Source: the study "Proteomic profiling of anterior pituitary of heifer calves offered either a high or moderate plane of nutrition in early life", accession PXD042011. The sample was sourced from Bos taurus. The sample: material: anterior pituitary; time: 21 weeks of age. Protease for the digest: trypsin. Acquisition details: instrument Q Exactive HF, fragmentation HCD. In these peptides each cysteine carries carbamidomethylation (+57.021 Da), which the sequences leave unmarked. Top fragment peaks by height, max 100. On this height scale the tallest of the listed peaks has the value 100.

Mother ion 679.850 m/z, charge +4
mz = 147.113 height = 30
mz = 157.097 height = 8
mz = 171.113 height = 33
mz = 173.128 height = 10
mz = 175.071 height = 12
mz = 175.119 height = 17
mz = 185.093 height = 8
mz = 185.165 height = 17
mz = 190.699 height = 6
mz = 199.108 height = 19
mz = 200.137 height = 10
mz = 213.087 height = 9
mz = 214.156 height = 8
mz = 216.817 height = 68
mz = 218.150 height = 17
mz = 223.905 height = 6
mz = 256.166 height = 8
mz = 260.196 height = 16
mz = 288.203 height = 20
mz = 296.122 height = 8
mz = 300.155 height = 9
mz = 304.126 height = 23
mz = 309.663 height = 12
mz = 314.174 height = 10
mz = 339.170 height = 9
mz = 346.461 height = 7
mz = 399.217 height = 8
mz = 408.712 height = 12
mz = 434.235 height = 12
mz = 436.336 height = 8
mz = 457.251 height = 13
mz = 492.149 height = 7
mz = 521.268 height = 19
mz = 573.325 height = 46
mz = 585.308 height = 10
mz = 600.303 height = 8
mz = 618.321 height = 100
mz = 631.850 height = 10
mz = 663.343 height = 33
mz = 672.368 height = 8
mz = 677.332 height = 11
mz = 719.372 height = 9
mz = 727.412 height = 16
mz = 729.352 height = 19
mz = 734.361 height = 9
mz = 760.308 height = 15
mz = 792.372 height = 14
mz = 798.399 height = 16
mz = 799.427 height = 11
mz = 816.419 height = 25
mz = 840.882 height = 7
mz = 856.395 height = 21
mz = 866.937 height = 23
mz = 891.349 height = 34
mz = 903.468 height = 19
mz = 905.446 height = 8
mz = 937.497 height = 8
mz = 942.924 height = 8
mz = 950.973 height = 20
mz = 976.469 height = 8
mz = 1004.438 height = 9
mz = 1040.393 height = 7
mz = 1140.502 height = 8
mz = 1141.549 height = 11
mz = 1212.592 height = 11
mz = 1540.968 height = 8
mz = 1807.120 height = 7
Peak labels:
175.12 y1+
434.24 y4+
521.27 y5+
618.32 y6+
309.66 y6++
719.37 y7+
816.42 y8+
408.71 y8++
585.31 y13++
672.37 b6+
866.94 b17++
950.97 b19++
600.30 y6-H2O+
798.40 y8-H2O+
937.50 b8-H2O+
1212.59 b25-NH3++
185.17 a2+
Ranked matches:
- VLSDRTPWGLSTHPAGGPAPTPSTGTR - strong, 90%
PTMs: none
Molecular formula: C118H186N36O38
Monoisotopic mass: 2715.3729 Da
Explained intensity: 31%
Bonds covered: 9 of 26
Source protein: NADH:ubiquinone oxidoreductase subunit V3 (NDUFV3, A0A3Q1N7L1)
Species: Bos taurus
Observed mass: 2715.371 Da
Order not fixed by the main ion series: V1-T6, P7-P14, A15-G17, P18-A19, T24-T26